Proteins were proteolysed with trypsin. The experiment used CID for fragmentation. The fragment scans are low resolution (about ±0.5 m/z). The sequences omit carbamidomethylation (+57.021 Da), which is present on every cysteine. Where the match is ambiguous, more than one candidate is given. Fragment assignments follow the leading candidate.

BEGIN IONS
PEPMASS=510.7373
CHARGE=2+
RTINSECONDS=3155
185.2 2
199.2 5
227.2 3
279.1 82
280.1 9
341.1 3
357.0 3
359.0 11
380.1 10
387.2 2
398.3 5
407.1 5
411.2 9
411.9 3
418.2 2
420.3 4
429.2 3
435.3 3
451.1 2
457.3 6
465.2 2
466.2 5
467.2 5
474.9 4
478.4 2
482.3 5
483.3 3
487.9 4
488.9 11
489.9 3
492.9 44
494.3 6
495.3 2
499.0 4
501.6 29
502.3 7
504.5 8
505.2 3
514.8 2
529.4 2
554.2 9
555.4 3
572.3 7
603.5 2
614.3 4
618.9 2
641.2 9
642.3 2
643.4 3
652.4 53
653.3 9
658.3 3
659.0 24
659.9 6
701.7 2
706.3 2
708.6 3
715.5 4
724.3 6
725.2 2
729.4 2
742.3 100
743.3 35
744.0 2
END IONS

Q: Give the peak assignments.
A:
y2	279.1
y3	380.1
y4	467.2
y5	614.3
b3	407.1
b4	554.2
b5	641.2
b6	742.3
b6-H2O	724.3
parent-H2O^2	501.6
b5 M+1	642.3
b6 M+1	743.3

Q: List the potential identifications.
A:
- KYDFSTPY 99%

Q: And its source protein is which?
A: L-cystine-binding protein TcyJ (tcyJ, P0AEM9), residues 117 to 124.

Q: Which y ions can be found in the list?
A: y2, y3, y4 and y5.

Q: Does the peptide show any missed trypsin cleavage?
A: 1 found, after K1.

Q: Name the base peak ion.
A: The peak at m/z 742.3 belongs to b6, i.e. the first 6 residues (KYDFST), charge 1+.